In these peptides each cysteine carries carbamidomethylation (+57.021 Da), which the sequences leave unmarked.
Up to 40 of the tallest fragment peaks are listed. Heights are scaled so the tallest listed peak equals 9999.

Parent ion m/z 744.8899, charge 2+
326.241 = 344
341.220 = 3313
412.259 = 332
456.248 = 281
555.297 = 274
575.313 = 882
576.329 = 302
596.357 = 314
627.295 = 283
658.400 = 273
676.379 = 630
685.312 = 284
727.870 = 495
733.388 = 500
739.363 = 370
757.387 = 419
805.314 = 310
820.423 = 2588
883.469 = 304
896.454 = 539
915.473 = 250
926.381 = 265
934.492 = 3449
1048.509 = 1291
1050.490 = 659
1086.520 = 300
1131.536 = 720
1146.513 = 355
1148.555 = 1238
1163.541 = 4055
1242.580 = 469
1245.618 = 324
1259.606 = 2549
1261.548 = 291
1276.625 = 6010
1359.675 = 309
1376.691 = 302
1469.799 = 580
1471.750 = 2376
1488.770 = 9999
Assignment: LVIDNNSGTYAPPK (very strong, 99%)
Molecular formula: C66H105N17O22
Monoisotopic mass: 1487.7620 Da
Precursor error: +2.2 ppm
Bonds covered: 10 of 13
Order not fixed by the main ion series: L1-V2, P13-K14
Assigned peaks:
326.241 = 344 = b3
341.220 = 3313 = y3
412.259 = 332 = y4
456.248 = 281 = ?
555.297 = 274 = ?
575.313 = 882 = y5
576.329 = 302 = ?
596.357 = 314 = ?
627.295 = 283 = ?
658.400 = 273 = ?
676.379 = 630 = y6
685.312 = 284 = ?
727.870 = 495 = ?
733.388 = 500 = y7
739.363 = 370 = b7-NH3
757.387 = 419 = ?
805.314 = 310 = ?
820.423 = 2588 = y8
883.469 = 304 = ?
896.454 = 539 = b9-H2O
915.473 = 250 = ?
926.381 = 265 = ?
934.492 = 3449 = ?
1048.509 = 1291 = y10
1050.490 = 659 = ?
1086.520 = 300 = ?
1131.536 = 720 = b11-NH3
1146.513 = 355 = y11-NH3
1148.555 = 1238 = b11
1163.541 = 4055 = y11
1242.580 = 469 = ?
1245.618 = 324 = b12
1259.606 = 2549 = y12-NH3
1261.548 = 291 = ?
1276.625 = 6010 = y12
1359.675 = 309 = ?
1376.691 = 302 = ?
1469.799 = 580 = ?
1471.750 = 2376 = ?
1488.770 = 9999 = precursor

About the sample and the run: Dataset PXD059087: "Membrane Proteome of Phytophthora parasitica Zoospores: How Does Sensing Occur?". The origin of the sample is Phytophthora nicotianae. Sample conditions: material: zoospore flagella membrane fraction; time: zoospore stage; medium: V8 liquid medium, then 2% water agar for 7 days, zoospores released in water; extract: membrane-enriched (Mem-PER), SDS-PAGE gel band in-gel tryptic digest. Digestion protease: trypsin. The spectra were recorded on timsTOF Pro.